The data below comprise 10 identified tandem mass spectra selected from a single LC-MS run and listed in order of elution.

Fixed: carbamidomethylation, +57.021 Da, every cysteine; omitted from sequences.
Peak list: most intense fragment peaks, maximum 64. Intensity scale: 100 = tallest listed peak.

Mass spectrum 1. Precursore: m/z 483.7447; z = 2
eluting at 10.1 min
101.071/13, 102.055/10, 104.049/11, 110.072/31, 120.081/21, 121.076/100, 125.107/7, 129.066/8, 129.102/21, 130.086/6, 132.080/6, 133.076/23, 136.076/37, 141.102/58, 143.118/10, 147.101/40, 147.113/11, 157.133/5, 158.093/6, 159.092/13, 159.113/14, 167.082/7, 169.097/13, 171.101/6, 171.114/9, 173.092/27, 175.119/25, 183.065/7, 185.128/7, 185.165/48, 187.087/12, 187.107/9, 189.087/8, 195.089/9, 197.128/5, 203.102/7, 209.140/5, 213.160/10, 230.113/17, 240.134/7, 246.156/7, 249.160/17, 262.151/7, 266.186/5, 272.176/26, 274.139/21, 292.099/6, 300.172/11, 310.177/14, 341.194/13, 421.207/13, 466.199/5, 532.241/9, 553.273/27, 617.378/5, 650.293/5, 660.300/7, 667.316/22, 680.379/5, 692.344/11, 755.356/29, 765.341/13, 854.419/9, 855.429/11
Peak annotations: 147.113 -> y1, 341.194 -> y3, 553.273 -> y5, 667.316 -> y6, 300.172 -> b2, 129.102 -> y1-H2O, 130.086 -> y1-NH3, 650.293 -> y6-NH3, 272.176 -> a2, 110.072 -> immonium H, 159.092 -> immonium W
First choice: LWNPDGHK
Estimated probability: 98%
Lower-ranked matches: none found
PTMs: none
Share of listed intensity explained: 19%
Protein match: Uncharacterized protein (CHLRE_01g032150v5, A0A2K3E6T1)
Location: 622-629

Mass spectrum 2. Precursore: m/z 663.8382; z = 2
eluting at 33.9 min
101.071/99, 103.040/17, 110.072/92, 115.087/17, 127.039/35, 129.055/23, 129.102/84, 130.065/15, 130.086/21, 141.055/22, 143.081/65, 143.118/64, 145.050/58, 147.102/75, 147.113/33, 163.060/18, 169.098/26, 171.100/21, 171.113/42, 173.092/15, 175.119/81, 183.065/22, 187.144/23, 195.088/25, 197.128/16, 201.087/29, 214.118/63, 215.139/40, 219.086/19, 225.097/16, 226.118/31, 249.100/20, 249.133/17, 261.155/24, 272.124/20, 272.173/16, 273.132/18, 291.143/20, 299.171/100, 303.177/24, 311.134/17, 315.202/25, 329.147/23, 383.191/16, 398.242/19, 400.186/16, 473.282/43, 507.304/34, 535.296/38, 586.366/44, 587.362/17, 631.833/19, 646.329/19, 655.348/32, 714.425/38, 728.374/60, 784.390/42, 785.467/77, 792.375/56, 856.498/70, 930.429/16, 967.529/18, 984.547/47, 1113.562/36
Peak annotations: 147.113 -> y1, 261.155 -> y2, 792.375 -> y6, 171.113 -> b2, 299.171 -> b3, 398.242 -> b4, 535.296 -> b5, 129.102 -> y1-H2O, 130.086 -> y1-NH3, 728.374 -> y6-CH4SO, 143.118 -> a2, 507.304 -> a5, 631.833 -> p-CH4SO^2+, 101.071 -> immonium Q, 110.072 -> immonium H
First choice: GLQVHPTWM[+15.9949]NK
Estimated probability: 98%
Lower-ranked matches: none found
PTMs: oxidation on M9
Share of listed intensity explained: 34%

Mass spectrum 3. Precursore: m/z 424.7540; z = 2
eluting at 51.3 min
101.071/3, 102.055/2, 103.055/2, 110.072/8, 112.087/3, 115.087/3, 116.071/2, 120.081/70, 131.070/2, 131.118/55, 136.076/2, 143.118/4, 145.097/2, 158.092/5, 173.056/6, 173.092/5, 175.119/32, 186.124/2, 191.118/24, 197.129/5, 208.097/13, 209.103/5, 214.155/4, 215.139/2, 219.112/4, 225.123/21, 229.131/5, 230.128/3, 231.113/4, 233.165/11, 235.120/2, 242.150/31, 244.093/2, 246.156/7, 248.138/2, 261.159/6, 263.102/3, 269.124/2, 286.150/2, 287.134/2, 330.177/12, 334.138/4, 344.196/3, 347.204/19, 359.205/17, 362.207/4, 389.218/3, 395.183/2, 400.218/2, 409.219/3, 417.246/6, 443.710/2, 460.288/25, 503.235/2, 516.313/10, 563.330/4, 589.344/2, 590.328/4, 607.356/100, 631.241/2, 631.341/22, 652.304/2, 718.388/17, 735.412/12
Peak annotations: 175.119 -> y1, 246.156 -> y2, 347.204 -> y3, 460.288 -> y4, 607.356 -> y5, 735.412 -> y6, 242.150 -> b2, 389.218 -> b3, 158.092 -> y1-NH3, 229.131 -> y2-NH3, 330.177 -> y3-NH3, 589.344 -> y5-H2O, 590.328 -> y5-NH3, 718.388 -> y6-NH3, 359.205 -> y6-H2O^2+, 225.123 -> b2-NH3, 214.155 -> a2, 145.097 -> internal TA-CO, 173.092 -> internal TA, 197.129 -> internal IT-H2O, 215.139 -> internal IT, 233.165 -> internal FI-CO, 261.159 -> internal FI, 344.196 -> internal FIT-H2O, 362.207 -> internal FIT, 101.071 -> immonium Q, 112.087 -> immonium R-NH3, 120.081 -> immonium F
First choice: LQFITAR
Estimated probability: 99%
Lower-ranked matches: none found
PTMs: none
Share of listed intensity explained: 67%
Protein match: SAM domain-containing protein (CHLRE_16g687966v5, A0A2K3CW66)
Location: 1015-1021

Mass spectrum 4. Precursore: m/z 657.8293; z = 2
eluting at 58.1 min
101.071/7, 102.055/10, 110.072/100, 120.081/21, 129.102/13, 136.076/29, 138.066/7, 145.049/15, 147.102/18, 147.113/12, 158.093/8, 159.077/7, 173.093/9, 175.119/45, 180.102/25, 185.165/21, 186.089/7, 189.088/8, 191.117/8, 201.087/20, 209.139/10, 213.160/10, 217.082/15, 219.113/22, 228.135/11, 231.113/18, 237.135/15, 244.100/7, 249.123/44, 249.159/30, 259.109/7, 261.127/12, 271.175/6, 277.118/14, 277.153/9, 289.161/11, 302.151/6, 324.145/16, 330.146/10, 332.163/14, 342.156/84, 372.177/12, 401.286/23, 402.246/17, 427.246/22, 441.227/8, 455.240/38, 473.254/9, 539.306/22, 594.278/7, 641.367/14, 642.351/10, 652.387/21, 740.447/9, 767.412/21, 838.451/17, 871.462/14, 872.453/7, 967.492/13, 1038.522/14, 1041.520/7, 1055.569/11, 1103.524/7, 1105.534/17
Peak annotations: 175.119 -> y1, 289.161 -> y2, 402.246 -> y3, 539.306 -> y4, 652.387 -> y5, 767.412 -> y6, 838.451 -> y7, 967.492 -> y8, 1038.522 -> y9, 277.118 -> b2, 158.093 -> y1-NH3, 259.109 -> b2-H2O, 330.146 -> b3-H2O, 102.055 -> a1, 249.123 -> a2, 110.072 -> immonium H, 120.081 -> immonium F
First choice: EFAEADIHLNR
Estimated probability: 99%
Lower-ranked matches: none found
PTMs: none
Share of listed intensity explained: 36%

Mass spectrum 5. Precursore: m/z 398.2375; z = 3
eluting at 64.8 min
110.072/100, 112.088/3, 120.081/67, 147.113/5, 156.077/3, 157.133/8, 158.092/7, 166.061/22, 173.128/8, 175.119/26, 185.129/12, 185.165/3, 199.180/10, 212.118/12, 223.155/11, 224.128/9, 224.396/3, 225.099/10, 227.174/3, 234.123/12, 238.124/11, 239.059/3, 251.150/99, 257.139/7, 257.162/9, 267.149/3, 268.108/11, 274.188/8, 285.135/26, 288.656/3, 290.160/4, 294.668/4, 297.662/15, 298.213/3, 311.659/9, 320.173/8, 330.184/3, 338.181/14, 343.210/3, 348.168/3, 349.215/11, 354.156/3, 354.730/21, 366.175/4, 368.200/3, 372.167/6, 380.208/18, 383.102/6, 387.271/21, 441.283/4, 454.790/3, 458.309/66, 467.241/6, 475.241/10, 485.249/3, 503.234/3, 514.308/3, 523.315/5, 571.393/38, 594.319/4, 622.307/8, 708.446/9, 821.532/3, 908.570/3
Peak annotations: 175.119 -> y1, 274.188 -> y2, 387.271 -> y3, 458.309 -> y4, 571.393 -> y5, 708.446 -> y6, 354.730 -> y6^2+, 821.532 -> y7, 908.570 -> y8, 454.790 -> y8^2+, 523.315 -> y9^2+, 349.215 -> y9^3+, 285.135 -> b2, 372.167 -> b3, 485.249 -> b4, 622.307 -> b5, 311.659 -> b5^2+, 368.200 -> b6^2+, 158.092 -> y1-NH3, 257.162 -> y2-NH3, 441.283 -> y4-NH3, 514.308 -> y9-H2O^2+, 354.156 -> b3-H2O, 467.241 -> b4-H2O, 234.123 -> b4-H2O^2+, 257.139 -> a2, 157.133 -> internal LA-CO, 185.129 -> internal LA, 223.155 -> internal LH-CO, 225.099 -> internal HS, 251.150 -> internal LH, 298.213 -> internal LAL, 320.173 -> internal HSL-H2O, 338.181 -> internal HSL, 475.241 -> internal HSLH, 110.072 -> immonium H, 112.088 -> immonium R-NH3, 120.081 -> immonium F
First choice: FHSLHLALVR
Estimated probability: 99%
Lower-ranked matches: none found
PTMs: none
Share of listed intensity explained: 79%
Protein match: Ion transport domain-containing protein (CHLRE_09g397142v5, A0A2K3DEN8)
Location: 914-923

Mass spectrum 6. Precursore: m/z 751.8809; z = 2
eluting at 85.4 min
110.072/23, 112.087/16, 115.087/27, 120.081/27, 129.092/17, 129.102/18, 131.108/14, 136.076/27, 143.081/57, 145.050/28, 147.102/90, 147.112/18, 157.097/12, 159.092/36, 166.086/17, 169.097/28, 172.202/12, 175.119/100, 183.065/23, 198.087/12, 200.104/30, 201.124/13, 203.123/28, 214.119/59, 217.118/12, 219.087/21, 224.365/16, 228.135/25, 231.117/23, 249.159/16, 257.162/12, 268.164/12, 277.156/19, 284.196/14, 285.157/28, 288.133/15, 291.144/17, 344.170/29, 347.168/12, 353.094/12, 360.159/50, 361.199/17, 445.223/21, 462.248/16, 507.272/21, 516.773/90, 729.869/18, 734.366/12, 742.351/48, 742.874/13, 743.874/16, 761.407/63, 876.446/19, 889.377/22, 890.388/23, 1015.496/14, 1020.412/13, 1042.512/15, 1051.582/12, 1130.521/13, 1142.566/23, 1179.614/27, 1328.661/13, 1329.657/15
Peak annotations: 175.119 -> y1, 361.199 -> y2, 462.248 -> y3, 761.407 -> y5, 876.446 -> y6, 516.773 -> y7^2+, 143.081 -> b2, 214.119 -> b3, 285.157 -> b4, 742.351 -> b8, 1142.566 -> b11, 1328.661 -> b12, 344.170 -> y2-NH3, 445.223 -> y3-NH3, 115.087 -> a2, 257.162 -> a4, 742.874 -> p-H2O^2+, 288.133 -> internal TW, 112.087 -> immonium R-NH3, 159.092 -> immonium W, 1329.657 -> b12 iso1
First choice: AAAAADRDWITWR
Estimated probability: 99%
Lower-ranked matches: none found
PTMs: none
Share of listed intensity explained: 45%

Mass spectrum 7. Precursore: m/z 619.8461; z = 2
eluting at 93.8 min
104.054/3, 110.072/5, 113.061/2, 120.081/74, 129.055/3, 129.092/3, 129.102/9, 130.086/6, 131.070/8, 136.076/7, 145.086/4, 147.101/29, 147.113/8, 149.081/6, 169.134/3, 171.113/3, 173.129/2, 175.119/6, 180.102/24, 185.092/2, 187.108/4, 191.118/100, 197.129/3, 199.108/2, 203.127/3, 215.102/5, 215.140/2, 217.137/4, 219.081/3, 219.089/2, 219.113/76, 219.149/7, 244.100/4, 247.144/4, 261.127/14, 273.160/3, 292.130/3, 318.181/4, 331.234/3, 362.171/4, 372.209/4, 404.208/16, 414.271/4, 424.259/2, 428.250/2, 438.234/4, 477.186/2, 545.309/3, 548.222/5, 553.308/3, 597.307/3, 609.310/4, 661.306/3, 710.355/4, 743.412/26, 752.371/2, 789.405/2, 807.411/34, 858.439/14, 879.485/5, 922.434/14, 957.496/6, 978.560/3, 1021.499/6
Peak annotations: 147.113 -> y1, 438.234 -> y3, 879.485 -> y8, 978.560 -> y9, 261.127 -> b2, 129.102 -> y1-H2O, 130.086 -> y1-NH3, 197.129 -> b2-CH4SO, 104.054 -> immonium M, 136.076 -> immonium Y
First choice: LM[+15.9949]VAGLTVYQK
Estimated probability: 90%
Lower-ranked matches: none found
PTMs: oxidation on M2
Share of listed intensity explained: 10%
Protein match: PAS domain-containing protein (CHLRE_08g362100v5, A0A2K3DGM5)
Location: 2130-2140
Probably co-isolated: AFVDPTMM[+15.9949]ALK, charge 2, m/z 620.31; its peaks: 219.113 -> b2, 318.181 -> b3, 331.234 -> y3, 609.310 -> y5, 710.355 -> y6, 807.411 -> y7, 922.434 -> y8, 1021.499 -> y9

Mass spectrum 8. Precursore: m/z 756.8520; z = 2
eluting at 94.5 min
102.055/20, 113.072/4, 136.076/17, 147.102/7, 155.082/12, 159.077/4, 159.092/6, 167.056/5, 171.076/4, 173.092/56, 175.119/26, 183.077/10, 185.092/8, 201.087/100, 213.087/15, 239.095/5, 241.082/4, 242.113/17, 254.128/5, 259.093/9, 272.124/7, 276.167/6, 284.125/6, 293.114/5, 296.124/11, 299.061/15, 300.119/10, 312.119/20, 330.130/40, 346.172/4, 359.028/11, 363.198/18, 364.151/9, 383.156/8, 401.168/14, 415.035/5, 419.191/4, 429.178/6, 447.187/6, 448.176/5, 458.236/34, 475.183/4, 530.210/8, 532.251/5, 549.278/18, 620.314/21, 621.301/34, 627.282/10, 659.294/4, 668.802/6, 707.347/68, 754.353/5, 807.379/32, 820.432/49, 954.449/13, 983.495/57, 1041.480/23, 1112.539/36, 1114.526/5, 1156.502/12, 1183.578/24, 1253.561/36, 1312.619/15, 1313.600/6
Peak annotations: 175.119 -> y1, 276.167 -> y2, 363.198 -> y3, 549.278 -> y4, 620.314 -> y5, 707.347 -> y6, 820.432 -> y7, 983.495 -> y8, 1112.539 -> y9, 1183.578 -> y10, 1312.619 -> y11, 201.087 -> b2, 330.130 -> b3, 401.168 -> b4, 530.210 -> b5, 346.172 -> y3-NH3, 532.251 -> y4-NH3, 183.077 -> b2-H2O, 312.119 -> b3-H2O, 383.156 -> b4-H2O, 173.092 -> a2, 159.077 -> internal SA, 241.082 -> internal EE-H2O, 259.093 -> internal EE, 293.114 -> internal EY, 364.151 -> internal AEY, 102.055 -> immonium E, 136.076 -> immonium Y, 159.092 -> immonium W
First choice: AEEAEYLSAWSTR
Estimated probability: 99%
Lower-ranked matches: none found
PTMs: none
Share of listed intensity explained: 63%
Protein match: Trichohyalin-plectin-homology domain-containing protein (CHLRE_02g078550v5, A0A2K3E0E3)
Location: 353-365

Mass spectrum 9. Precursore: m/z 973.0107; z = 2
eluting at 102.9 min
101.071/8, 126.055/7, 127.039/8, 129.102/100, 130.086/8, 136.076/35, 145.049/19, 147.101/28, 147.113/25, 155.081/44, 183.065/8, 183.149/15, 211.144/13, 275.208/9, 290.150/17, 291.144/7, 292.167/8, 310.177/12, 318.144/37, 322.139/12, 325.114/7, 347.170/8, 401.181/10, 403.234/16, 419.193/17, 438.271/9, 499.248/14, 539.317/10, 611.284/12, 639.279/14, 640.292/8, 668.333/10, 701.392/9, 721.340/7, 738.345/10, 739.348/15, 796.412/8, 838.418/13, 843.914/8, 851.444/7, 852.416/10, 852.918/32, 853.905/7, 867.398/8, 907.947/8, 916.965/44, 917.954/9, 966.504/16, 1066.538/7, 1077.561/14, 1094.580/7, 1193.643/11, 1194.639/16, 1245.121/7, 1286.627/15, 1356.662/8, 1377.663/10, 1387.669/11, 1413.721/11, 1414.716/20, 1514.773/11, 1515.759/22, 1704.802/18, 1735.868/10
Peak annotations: 147.113 -> y1, 275.208 -> y2, 438.271 -> y3, 539.317 -> y4, 796.412 -> y6, 1094.580 -> y9, 1193.643 -> y10, 1413.721 -> y12, 1514.773 -> y13, 211.144 -> b2, 129.102 -> y1-H2O, 130.086 -> y1-NH3, 1077.561 -> y9-NH3, 907.947 -> y16-NH3^2+, 183.149 -> a2, 318.144 -> internal PGY, 322.139 -> internal GYT, 419.193 -> internal PGYT, 639.279 -> internal PGYTGY, 101.071 -> immonium Q, 136.076 -> immonium Y, 1194.639 -> y10 iso1
First choice: IPGYTGYVQGLQETYKK
Estimated probability: 99%
Lower-ranked matches: none found
PTMs: none
Share of listed intensity explained: 41%
Protein match: EF-hand domain-containing protein (CHLRE_10g466650v5, A8I1S7)
Location: 17-33

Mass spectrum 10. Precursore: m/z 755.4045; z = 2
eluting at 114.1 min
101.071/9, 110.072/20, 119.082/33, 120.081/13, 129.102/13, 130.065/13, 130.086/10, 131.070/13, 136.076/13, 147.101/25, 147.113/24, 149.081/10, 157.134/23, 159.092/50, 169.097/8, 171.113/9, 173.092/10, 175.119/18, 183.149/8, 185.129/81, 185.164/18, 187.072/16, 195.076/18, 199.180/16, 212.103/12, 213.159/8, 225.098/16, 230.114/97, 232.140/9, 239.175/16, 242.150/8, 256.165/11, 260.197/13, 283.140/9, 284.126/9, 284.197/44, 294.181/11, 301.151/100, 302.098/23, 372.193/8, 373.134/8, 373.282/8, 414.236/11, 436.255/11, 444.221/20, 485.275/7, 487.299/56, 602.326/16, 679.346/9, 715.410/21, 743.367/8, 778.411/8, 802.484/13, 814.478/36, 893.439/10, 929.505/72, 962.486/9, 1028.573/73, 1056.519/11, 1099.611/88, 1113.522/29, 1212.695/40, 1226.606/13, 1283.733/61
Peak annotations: 147.113 -> y1, 294.181 -> y2, 436.255 -> y4, 679.346 -> y6, 778.411 -> y7, 893.439 -> y8, 1113.522 -> y10, 1226.606 -> y11, 185.129 -> b2, 284.197 -> b3, 129.102 -> y1-H2O, 130.086 -> y1-NH3, 157.134 -> a2, 120.081 -> immonium F, 136.076 -> immonium Y
First choice: LAVLGYDVNEAAFK
Estimated probability: 99%
Lower-ranked matches: none found
PTMs: none
Share of listed intensity explained: 21%
Protein match: Uncharacterized protein (CHLRE_04g225200v5, A0A2K3DUK2)
Location: 447-460

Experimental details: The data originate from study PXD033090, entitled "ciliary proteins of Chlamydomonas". The sample derives from Chlamydomonas reinhardtii. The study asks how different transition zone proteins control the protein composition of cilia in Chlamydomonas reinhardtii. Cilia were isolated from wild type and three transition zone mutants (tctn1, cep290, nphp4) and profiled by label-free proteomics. Recorded for this sample: strain: 21gr (CC-1690, mt+); genotype: wild type; material: cilia. Protease used: trypsin. Fragment spectra were generated by HCD and measured on Q Exactive HF.